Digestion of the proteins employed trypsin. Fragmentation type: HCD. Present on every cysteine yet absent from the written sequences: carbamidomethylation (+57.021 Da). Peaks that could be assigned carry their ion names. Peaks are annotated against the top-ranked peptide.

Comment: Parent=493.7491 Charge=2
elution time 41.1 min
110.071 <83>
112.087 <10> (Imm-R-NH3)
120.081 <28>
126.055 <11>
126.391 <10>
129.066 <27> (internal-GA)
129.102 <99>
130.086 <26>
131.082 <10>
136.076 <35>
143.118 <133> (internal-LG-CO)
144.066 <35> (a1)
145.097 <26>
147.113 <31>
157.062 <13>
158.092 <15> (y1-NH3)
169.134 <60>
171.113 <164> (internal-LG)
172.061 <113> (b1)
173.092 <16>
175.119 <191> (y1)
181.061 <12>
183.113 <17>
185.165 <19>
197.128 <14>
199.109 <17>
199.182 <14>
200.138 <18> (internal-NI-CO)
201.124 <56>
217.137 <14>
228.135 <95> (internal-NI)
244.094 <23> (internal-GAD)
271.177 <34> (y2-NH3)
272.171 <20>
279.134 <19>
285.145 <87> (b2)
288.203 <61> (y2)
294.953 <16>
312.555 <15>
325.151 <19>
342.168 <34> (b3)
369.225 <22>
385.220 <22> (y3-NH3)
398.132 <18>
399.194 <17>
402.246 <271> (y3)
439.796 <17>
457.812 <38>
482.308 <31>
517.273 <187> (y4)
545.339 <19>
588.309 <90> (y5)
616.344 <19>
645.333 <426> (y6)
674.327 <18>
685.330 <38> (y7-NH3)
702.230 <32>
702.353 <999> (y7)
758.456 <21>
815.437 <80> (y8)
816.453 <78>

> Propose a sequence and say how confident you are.
* (ac)-ELGGADNIR, 0.99

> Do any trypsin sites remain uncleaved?
No, none.

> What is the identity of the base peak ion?
m/z: 702.353 | Ion: y7 | Description: the last 7 residues (GGADNIR), charge 1+